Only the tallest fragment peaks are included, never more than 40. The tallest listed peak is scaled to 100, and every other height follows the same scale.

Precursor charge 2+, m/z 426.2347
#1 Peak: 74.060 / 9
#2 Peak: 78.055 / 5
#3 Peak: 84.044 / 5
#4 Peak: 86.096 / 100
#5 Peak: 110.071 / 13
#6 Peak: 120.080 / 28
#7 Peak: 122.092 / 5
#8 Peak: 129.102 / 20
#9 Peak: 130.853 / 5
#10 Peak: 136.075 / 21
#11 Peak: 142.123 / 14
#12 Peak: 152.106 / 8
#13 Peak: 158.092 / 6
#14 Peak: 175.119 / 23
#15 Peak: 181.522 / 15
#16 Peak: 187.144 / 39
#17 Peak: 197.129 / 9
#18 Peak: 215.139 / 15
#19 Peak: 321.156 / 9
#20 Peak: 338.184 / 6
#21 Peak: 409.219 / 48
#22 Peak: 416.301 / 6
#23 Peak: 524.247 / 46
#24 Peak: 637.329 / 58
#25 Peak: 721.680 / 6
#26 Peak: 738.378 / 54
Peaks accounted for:
mz,ion
74.060,imm. T
86.096,imm. L/I
136.075,imm. Y
158.092,y1-NH3
175.119,y1
187.144,a2
197.129,b2-H2O
215.139,b2
321.156,y2-NH3
338.184,y2
409.219,y3
524.247,y4
637.329,y5
738.378,y6
Interpretation: LTIDAYR (99%)
Molecular formula: C38H62N10O12 | Theoretical neutral mass: 850.4549 Da | Mass error: -0.0 ppm | Cleavages seen: 6 of 6 | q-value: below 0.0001 | Species: Toxoplasma gondii | Precursor neutral mass: 850.455 Da | Order not fixed by the main ion series: none

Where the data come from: This sample is of Toxoplasma gondii ME49 origin. Conditions of this sample: strain: ME49; extract: in-gel tryptic digest. Cleavage enzyme: trypsin. Acquisition was done on Orbitrap Eclipse.